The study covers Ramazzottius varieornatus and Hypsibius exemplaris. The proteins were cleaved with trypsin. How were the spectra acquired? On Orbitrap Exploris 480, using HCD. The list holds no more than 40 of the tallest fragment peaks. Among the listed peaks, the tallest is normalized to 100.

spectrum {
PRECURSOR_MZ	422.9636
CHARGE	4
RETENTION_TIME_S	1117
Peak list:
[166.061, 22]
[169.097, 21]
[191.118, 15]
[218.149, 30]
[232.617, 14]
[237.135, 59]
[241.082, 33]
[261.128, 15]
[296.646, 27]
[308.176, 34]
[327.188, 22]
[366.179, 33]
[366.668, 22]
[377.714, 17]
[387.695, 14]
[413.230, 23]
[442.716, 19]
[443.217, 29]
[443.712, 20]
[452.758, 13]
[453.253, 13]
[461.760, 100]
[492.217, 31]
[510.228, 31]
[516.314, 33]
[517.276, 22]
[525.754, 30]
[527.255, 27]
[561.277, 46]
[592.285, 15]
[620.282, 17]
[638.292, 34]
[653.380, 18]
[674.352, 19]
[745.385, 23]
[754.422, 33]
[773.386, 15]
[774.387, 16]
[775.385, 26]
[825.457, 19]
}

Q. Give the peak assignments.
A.
- 218.149: y2 +AK
- 516.314: y5 +NAL
- 653.380: y6 +H
- 327.188: y6++
- 754.422: y7 +T
- 377.714: y7++
- 825.457: y8 +A
- 413.230: y8++
- 461.760: y9++ +P
- 308.176: y9+++
- 237.135: b2 +VH
- 366.179: b3 +E
- 510.228: b5 +GS
- 638.292: b6 +Q
- 452.758: y9-H2O++
- 453.253: y9-NH3++
- 517.276: y10-H2O++
- 492.217: b5-H2O
- 620.282: b6-H2O
- 169.097: PA internal
- 592.285: PATHNA internal

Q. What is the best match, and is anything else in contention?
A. VHEGSQEPATHNALAK 0.99

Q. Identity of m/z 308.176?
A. That peak, m/z 308.176, is y9+++: the last 9 residues (PATHNALAK), charge 3+.

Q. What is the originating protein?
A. Clathrin heavy chain (RvY_15748-1, A0A1D1W0K7, Ramazzottius varieornatus), residues 873 to 888.

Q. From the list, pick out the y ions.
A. y2, y5, y6, y7, y8 and y9.